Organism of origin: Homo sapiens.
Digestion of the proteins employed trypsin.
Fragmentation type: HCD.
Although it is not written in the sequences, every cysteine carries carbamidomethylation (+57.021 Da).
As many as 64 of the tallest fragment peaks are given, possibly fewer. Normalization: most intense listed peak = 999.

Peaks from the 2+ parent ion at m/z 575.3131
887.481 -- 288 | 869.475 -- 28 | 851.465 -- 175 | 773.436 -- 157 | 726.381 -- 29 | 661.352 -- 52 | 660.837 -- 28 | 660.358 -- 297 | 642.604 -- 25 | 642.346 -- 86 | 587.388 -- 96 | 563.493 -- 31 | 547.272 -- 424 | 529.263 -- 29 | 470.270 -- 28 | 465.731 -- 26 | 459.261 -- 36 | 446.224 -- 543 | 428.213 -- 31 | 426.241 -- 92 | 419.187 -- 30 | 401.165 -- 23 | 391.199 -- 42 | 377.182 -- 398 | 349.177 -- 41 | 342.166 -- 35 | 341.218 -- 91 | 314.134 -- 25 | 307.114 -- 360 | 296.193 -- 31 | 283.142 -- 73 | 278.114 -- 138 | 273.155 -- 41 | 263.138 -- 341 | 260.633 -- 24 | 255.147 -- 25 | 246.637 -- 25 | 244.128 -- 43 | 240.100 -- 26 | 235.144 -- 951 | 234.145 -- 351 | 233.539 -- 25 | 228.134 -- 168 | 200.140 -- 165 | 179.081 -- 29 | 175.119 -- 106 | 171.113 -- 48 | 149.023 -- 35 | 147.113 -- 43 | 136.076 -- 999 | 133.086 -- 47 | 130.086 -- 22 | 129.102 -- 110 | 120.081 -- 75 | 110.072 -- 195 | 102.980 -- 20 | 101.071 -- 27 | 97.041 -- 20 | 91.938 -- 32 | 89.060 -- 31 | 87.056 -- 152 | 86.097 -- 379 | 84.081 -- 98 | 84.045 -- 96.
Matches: {"VYNLLTPDSK": 0.99}
Modified residues: none | Molecular formula: C52H84N12O17 | Theoretical neutral mass: 1148.6077 Da | Mass error: +3.4 ppm | Backbone bonds with an ion: 8 of 9 | From protein: Zinc finger transcription factor Trps1 (TRPS1, Q9UHF7) | Position in protein: 746-755 | Taxon: Homo sapiens | Order not shown by the fragments: V1-Y2
Explained peaks:
887.481 -- 288 y8 | 869.475 -- 28 y8-H2O | 851.465 -- 175 ? | 773.436 -- 157 y7 | 726.381 -- 29 ? | 661.352 -- 52 ? | 660.837 -- 28 ? | 660.358 -- 297 y6 | 642.604 -- 25 ? | 642.346 -- 86 y6-H2O | 587.388 -- 96 ? | 563.493 -- 31 ? | 547.272 -- 424 y5 | 529.263 -- 29 y5-H2O | 470.270 -- 28 ? | 465.731 -- 26 ? | 459.261 -- 36 ? | 446.224 -- 543 y4 | 428.213 -- 31 y4-H2O | 426.241 -- 92 ? | 419.187 -- 30 ? | 401.165 -- 23 int TPDS | 391.199 -- 42 int YNL | 377.182 -- 398 b3 | 349.177 -- 41 y3 | 342.166 -- 35 ? | 341.218 -- 91 int NLL | 314.134 -- 25 int TPD | 307.114 -- 360 ? | 296.193 -- 31 ? | 283.142 -- 73 ? | 278.114 -- 138 int YN | 273.155 -- 41 ? | 263.138 -- 341 b2 | 260.633 -- 24 ? | 255.147 -- 25 ? | 246.637 -- 25 ? | 244.128 -- 43 ? | 240.100 -- 26 ? | 235.144 -- 951 a2 | 234.145 -- 351 y2 | 233.539 -- 25 ? | 228.134 -- 168 int NL | 200.140 -- 165 int NL-CO | 179.081 -- 29 ? | 175.119 -- 106 ? | 171.113 -- 48 ? | 149.023 -- 35 ? | 147.113 -- 43 y1 | 136.076 -- 999 imm. Y | 133.086 -- 47 ? | 130.086 -- 22 y1-NH3 | 129.102 -- 110 y1-H2O | 120.081 -- 75 ? | 110.072 -- 195 ? | 102.980 -- 20 ? | 101.071 -- 27 ? | 97.041 -- 20 ? | 91.938 -- 32 ? | 89.060 -- 31 ? | 87.056 -- 152 imm. N | 86.097 -- 379 imm. L/I | 84.081 -- 98 imm. K-NH3 | 84.045 -- 96 ?.